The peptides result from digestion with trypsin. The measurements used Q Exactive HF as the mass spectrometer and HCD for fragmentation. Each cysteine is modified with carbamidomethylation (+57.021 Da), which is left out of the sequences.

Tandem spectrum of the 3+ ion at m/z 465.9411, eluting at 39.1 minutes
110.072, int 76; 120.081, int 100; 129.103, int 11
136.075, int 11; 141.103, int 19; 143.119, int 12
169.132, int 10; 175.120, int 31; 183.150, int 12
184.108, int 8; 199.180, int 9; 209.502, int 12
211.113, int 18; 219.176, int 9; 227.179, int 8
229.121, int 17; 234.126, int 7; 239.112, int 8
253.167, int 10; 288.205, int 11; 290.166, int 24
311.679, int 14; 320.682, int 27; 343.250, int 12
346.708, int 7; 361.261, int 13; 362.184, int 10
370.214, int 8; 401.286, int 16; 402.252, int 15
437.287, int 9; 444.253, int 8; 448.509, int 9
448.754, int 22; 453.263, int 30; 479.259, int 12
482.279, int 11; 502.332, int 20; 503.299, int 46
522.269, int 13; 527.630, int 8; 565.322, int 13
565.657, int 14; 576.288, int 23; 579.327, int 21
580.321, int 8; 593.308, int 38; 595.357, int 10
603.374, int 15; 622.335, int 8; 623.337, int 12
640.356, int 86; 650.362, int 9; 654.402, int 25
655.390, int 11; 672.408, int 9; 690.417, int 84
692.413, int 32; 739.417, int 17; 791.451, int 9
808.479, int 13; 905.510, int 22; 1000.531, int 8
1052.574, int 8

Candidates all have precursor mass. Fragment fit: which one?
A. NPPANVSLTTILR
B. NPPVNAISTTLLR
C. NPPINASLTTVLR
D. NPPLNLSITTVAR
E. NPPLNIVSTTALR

Answer: B

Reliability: near certain, 99%
Explained peaks:
690.417  y6+
593.308  b6+
175.120  y1+
576.288  b6-NH3+
502.332  y4+
401.286  y3+
603.374  y5+
402.252  y7++
522.269  b5+
288.205  y2+
672.408  y6-H2O+
184.108  a2+
Apparently also in the isolation window: APIRPDIVNFVHTNLR, charge 4, m/z 466.27; its peaks: y4+ 503.299, y5+ 640.356, b6+ 650.362, y8+ 1000.531